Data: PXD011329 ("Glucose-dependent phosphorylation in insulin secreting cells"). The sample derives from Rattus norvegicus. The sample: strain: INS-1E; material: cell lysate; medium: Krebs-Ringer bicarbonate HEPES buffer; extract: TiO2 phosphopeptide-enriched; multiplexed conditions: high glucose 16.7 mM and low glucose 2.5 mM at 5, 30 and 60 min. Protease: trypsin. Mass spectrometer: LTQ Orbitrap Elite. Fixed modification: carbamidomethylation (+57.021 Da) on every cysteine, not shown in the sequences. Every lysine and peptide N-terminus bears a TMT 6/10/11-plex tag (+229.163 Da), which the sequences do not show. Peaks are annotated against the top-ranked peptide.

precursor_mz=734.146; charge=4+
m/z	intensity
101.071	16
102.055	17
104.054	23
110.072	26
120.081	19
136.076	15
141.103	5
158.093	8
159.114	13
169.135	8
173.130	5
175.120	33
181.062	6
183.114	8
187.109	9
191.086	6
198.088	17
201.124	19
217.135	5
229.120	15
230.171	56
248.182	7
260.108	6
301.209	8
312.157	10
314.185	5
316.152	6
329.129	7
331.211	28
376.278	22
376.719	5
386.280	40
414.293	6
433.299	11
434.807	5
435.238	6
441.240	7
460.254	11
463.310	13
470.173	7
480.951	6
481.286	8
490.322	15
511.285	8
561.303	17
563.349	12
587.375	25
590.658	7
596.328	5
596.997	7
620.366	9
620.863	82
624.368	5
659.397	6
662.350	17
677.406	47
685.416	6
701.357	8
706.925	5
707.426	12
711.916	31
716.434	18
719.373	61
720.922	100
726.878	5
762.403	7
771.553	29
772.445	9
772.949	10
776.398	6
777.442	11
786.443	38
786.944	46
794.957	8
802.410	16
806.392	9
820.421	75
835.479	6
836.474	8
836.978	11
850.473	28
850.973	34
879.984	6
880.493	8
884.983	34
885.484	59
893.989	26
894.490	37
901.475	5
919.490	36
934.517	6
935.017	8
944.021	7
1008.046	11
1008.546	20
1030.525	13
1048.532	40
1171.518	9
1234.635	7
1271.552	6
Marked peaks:
101.071: immonium Q
102.055: immonium E
104.054: immonium M
158.093: y(1)-NH3
159.114: int(SV-CO)
173.130: int(LS-CO)
175.120: y(1)
183.114: int(LS-H2O)
187.109: int(SV)
201.124: int(LS)
229.120: int(DL)
230.171: whole tag
260.108: int(MQ)
301.209: b(1)
314.185: y(3)-NH3
316.152: int(DLS)
331.211: y(3)
386.280: b(3)++
414.293: b(2)
434.807: b(4)++
460.254: y(4)
470.173: int(PPCD)
561.303: y(5)
563.349: b(6)++
620.863: b(7)++
662.350: y(6)
677.406: b(8)++
701.357: y(7)-H2O
711.916: b(9)-H2O++
719.373: y(7)
720.922: b(9)++
771.553: b(3)
777.442: b(10)-H2O++
786.443: b(10)++
786.944: b(10)++ M+1
802.410: y(8)-H2O
820.421: y(8)
850.473: b(11)++
850.973: b(11)++ M+1
884.983: b(12)-H2O++
885.484: b(12)-H2O++ M+1
893.989: b(12)++
894.490: b(12)++ M+1
901.475: y(9)-H2O
919.490: y(9)
934.517: b(13)-H2O++
935.017: b(13)-NH3++
1008.046: b(14)++
1008.546: b(14)++ M+1
1030.525: y(10)-H2O
1048.532: y(10)
1234.635: y(12)
Possible identities:
  ALKPPCDLSMQSVEVTGTTEGVR | confident
Modified residues: only the fixed ones
Formula: C119[13C]8H215N31[15N]2O41S2
Source protein: Long-chain-fatty-acid--CoA ligase 1 (Acsl1, P18163)
Position in protein: 50-72
Species: Rattus norvegicus
Precursor neutral mass: 2932.555 Da